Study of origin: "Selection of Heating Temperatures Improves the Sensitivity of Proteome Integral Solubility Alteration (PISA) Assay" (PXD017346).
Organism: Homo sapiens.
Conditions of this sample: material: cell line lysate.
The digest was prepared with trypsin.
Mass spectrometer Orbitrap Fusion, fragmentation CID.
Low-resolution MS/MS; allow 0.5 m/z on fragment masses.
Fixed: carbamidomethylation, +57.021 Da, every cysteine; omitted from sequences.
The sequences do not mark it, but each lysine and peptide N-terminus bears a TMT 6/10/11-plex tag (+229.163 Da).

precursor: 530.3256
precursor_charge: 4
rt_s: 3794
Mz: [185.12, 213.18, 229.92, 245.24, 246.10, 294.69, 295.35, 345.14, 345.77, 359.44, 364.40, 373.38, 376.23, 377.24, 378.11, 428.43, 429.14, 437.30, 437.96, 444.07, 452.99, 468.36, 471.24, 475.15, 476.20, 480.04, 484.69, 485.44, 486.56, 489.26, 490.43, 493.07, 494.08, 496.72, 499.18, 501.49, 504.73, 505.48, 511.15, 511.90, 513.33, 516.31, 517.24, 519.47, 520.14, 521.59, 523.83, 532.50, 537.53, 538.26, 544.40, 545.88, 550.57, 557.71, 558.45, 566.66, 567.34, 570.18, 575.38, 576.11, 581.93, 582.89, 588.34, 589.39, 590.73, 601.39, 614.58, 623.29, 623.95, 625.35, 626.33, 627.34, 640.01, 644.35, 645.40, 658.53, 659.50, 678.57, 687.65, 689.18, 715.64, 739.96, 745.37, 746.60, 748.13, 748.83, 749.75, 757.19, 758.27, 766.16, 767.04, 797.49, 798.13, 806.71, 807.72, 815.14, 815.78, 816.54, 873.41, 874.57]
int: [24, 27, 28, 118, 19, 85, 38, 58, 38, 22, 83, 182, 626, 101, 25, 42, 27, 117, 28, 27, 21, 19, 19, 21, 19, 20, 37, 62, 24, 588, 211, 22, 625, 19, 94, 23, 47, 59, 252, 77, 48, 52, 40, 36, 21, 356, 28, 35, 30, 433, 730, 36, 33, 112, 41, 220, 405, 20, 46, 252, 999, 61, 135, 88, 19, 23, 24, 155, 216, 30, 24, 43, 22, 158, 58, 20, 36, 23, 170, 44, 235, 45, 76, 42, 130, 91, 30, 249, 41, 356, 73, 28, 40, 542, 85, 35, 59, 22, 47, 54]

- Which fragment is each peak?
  {"y1": 376.23, "y2": 489.26, "y2++": 245.24, "y3": 588.34, "y3++": 294.69, "y8++": 567.34, "y9++": 623.29, "y10++": 687.65, "b4": 644.35, "b5": 745.37, "b5++": 373.38, "b6": 873.41, "b7++": 494.08, "b8++": 544.40, "b11++": 715.64, "b12++": 766.16, "b13-H2O++": 806.71, "y1 isotope": 377.24, "y2 isotope": 490.43, "b4 isotope": 645.40}

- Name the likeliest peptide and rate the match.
  ITSLTQLTDNLTVLK
Match confidence: 99%